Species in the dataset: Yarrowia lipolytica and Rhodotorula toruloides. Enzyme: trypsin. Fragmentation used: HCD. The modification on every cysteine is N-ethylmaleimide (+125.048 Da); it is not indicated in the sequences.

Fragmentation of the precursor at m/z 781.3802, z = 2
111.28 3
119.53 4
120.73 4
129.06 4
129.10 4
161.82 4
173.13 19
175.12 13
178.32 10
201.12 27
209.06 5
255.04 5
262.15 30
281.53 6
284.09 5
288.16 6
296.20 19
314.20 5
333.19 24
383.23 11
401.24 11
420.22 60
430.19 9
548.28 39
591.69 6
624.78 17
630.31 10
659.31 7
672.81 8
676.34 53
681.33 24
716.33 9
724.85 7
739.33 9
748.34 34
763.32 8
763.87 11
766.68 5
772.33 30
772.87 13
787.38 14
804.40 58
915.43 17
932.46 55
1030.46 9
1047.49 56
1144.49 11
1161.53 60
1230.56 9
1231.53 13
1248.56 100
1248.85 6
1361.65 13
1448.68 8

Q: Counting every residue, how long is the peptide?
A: Peptide length = 14 residues.

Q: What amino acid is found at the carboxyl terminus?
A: Arginine [R].

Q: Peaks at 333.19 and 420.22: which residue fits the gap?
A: Measured gap 87.03 versus residue mass 87.03: a match to serine (S).

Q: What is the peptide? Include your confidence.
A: LSLSNDQQQQSASR - very strong, 99%

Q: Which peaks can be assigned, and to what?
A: 175.12 (y1 +R) | 262.15 (y2 +S) | 333.19 (y3 +A) | 420.22 (y4 +S) | 548.28 (y5 +Q) | 676.34 (y6 +Q) | 804.40 (y7 +Q) | 932.46 (y8 +Q) | 1047.49 (y9 +D) | 1161.53 (y10 +N) | 1248.56 (y11 +S) | 624.78 (y11++) | 1361.65 (y12 +L) | 681.33 (y12++) | 1448.68 (y13 +S) | 201.12 (b2 +LS) | 401.24 (b4 +LS) | 630.31 (b6 +ND) | 659.31 (y6-NH3) | 787.38 (y7-NH3) | 915.43 (y8-NH3) | 1030.46 (y9-NH3) | 1144.49 (y10-NH3) | 1230.56 (y11-H2O) | 1231.53 (y11-NH3) | 672.81 (y12-NH3++) | 716.33 (y13-NH3++) | 296.20 (b3-H2O) | 383.23 (b4-H2O) | 173.13 (a2) | 772.87 (prec-NH3++) | 288.16 (int. SLS) | 430.19 (int. LSND)

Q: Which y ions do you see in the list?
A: y1, y2, y3, y4, y5, y6, y7, y8, y9, y10, y11, y12 and y13.

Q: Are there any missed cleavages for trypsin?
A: Zero missed sites.